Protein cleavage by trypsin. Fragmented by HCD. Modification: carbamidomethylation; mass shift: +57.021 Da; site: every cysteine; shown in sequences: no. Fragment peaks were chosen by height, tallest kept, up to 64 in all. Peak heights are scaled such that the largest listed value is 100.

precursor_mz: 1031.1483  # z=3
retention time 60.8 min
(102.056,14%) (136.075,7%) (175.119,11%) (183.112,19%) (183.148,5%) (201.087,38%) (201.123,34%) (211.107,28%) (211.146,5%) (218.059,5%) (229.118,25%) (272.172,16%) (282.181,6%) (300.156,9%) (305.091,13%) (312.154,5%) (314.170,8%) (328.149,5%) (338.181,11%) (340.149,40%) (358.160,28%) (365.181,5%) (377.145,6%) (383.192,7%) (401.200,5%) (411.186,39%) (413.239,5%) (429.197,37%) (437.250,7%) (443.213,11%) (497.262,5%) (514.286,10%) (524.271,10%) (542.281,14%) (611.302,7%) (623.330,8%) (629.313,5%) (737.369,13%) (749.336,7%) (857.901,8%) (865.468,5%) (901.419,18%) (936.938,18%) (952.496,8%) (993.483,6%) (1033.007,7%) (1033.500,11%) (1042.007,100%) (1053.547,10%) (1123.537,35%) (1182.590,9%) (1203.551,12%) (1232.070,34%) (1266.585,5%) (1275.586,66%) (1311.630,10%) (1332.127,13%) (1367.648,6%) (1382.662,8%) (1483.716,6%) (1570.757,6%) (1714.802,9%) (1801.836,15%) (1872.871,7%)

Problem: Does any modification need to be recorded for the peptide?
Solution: No, none.

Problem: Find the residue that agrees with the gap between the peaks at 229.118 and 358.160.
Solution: The difference is 129.042, which corresponds to glutamate (E), residue mass 129.043.

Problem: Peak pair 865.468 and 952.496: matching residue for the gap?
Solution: The residue matching the gap of 87.028 is serine (S), residue mass 87.032.

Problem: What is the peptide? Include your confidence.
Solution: EVEALSGCYPLASGSSTAEETSKNWVYR
Confidence: near certain
Alternative assignments: none

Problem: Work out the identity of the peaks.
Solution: 102.056 a1, 136.075 imm. Y, 175.119 y1, 183.148 int PL-CO, 201.087 int EA, 201.123 a2, 211.107 b2-H2O, 211.146 int PL, 218.059 int GC, 229.118 b2, 282.181 int PLA, 300.156 int VEA, 305.091 int SGC, 314.170 int EAL, 338.181 y2, 340.149 b3-H2O, 358.160 b3, 401.200 a4, 411.186 b4-H2O, 413.239 int VEAL, 429.197 b4, 437.250 y3, 514.286 a5, 524.271 b5-H2O, 542.281 b5, 611.302 b6-H2O, 623.330 y4, 629.313 b6, 737.369 y5, 857.901 y15 2+, 865.468 y6, 901.419 y16 2+, 936.938 y17 2+, 952.496 y7, 993.483 y18 2+, 1033.007 y19-H2O 2+, 1033.500 y19-NH3 2+, 1042.007 y19 2+, 1053.547 y8, 1123.537 y20 2+, 1182.590 y9, 1203.551 y21 2+, 1232.070 y22 2+, 1266.585 y23-H2O 2+, 1275.586 y23 2+, 1311.630 y10, 1332.127 y24 2+, 1367.648 y25 2+, 1382.662 y11, 1483.716 y12, 1570.757 y13, 1714.802 y15, 1801.836 y16, 1872.871 y17

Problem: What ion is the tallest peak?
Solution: m/z 1042.007 = y19 2+; the last 19 residues (PLASGSSTAEETSKNWVYR), charge 2+.

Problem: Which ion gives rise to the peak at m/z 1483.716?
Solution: The ion y12 accounts for m/z 1483.716: the last 12 residues (TAEETSKNWVYR), charge 1+.